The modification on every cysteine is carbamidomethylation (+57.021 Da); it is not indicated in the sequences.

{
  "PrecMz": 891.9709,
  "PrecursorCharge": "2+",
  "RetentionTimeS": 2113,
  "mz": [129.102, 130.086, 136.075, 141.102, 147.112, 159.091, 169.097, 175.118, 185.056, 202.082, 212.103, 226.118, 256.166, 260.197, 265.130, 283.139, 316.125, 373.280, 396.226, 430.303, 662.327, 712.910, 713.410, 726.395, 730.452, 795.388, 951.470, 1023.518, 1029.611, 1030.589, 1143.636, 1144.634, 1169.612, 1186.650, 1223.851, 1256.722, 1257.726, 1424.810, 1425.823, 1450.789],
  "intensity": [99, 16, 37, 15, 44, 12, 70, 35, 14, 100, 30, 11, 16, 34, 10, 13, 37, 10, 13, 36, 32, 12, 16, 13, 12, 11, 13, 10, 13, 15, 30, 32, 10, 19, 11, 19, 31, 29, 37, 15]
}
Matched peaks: 147.112 -> y(1) +K, 260.197 -> y(2) +L, 373.280 -> y(3) +L, 430.303 -> y(4) +G, 1143.636 -> y(10), 1256.722 -> y(11) +L, 1424.810 -> y(13) +PA, 712.910 -> y(13)++, 129.102 -> y(1)-H2O, 130.086 -> y(1)-NH3, 283.139 -> internal NPA, 396.226 -> internal NPAL, 713.410 -> y(13)++ M+1, 1144.634 -> y(10) M+1, 1425.823 -> y(13) M+1
Call: (+43.01)-NSNPALNDNLEKGLLK (confident)
Modifications: carbamylation on the N-terminus | Formula: C75H127N23O27 | Calculated mass: 1781.9272 Da | Error: +0.0 ppm | Explained intensity: 43% | Bond coverage: 7 of 15 | Protein: Chloride intracellular channel protein 1 (CLIC1, O00299) | Residues: 120-135 | Observed mass: 1781.927 Da | Order not fixed by the main ion series: N1-N3, P4-A5, N7-K12

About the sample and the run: The sample under study is from Homo sapiens. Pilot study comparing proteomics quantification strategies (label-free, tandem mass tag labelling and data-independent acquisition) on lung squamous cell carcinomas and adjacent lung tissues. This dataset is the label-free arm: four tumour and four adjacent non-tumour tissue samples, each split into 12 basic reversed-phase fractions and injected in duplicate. Proteins were proteolysed with trypsin. Fragmentation used: HCD.